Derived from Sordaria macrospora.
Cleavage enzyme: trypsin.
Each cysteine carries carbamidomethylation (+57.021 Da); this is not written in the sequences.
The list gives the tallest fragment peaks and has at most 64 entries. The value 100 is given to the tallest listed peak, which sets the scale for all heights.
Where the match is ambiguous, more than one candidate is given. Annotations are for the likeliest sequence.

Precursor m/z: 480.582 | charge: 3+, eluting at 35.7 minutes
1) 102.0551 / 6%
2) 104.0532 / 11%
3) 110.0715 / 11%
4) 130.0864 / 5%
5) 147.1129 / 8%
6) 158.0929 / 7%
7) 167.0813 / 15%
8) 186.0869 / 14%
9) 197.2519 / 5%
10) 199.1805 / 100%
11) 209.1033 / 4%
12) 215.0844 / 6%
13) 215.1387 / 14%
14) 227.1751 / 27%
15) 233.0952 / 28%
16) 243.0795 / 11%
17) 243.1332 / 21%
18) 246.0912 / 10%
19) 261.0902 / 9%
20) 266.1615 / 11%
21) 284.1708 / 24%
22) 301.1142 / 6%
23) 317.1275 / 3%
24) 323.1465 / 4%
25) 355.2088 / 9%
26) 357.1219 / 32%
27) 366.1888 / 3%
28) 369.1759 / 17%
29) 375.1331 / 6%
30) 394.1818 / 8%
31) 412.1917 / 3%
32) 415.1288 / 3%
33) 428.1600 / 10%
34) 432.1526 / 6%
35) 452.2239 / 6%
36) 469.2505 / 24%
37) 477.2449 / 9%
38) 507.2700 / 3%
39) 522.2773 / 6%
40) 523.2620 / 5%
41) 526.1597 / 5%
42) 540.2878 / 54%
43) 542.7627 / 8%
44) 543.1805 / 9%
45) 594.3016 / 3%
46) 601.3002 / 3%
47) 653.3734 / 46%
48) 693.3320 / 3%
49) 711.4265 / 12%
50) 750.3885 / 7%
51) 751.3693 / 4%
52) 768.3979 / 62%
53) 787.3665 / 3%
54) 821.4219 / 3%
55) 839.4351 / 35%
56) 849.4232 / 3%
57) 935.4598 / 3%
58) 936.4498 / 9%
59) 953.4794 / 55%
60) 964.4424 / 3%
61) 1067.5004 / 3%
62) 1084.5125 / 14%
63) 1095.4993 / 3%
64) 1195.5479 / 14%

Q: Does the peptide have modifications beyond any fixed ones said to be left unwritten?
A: None.

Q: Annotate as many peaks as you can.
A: 199.1805 = a_2, 768.3979 = y_7, 953.4794 = y_9, 540.2878 = y_5, 653.3734 = y_6, 839.4351 = y_8, 357.1219 = int(EMN-18), 233.0952 = int(EM-28), 227.1751 = b_2, 469.2505 = y_4, 284.1708 = y_2, 243.1332 = int(LE), 1084.5125 = y_10, 215.1387 = int(LE-28), 186.0869 = int(NA), 1195.5479 = y_11-18, 243.0795 = int(EM-18), 104.0532 = immonium M, 110.0715 = immonium H, 266.1615 = y_2-18, 246.0912 = int(MN), 936.4498 = y_9-17, 355.2088 = y_3, 261.0902 = int(EM), 477.2449 = y_9^2, 542.7627 = y_10^2, 147.1129 = y_1, 394.1818 = int(ANAH), 750.3885 = y_7-18, 158.0929 = int(NA-28), 375.1331 = int(EMN), 432.1526 = int(MNAD), 301.1142 = int(NAD), 452.2239 = y_4-17, 102.0551 = immonium E, 130.0864 = y_1-17, 523.2620 = y_5-17, 323.1465 = int(NAH), 751.3693 = y_7-17, 209.1033 = int(AH), 787.3665 = b_7, 601.3002 = b_5, 821.4219 = y_8-18, 317.1275 = int(MNA), 935.4598 = y_9-18

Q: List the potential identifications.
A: LLEMNADLANAHK 99%

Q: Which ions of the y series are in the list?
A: y1, y2, y3, y4, y5, y6, y7, y8, y9 and y10.

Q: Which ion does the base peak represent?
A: The ion observed at m/z 199.1805 is a_2. It represents the first 2 residues (LL), charge 1+, minus CO.

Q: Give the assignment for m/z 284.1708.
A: m/z: 284.1708 | Ion: y_2 | Description: the last 2 residues (HK), charge 1+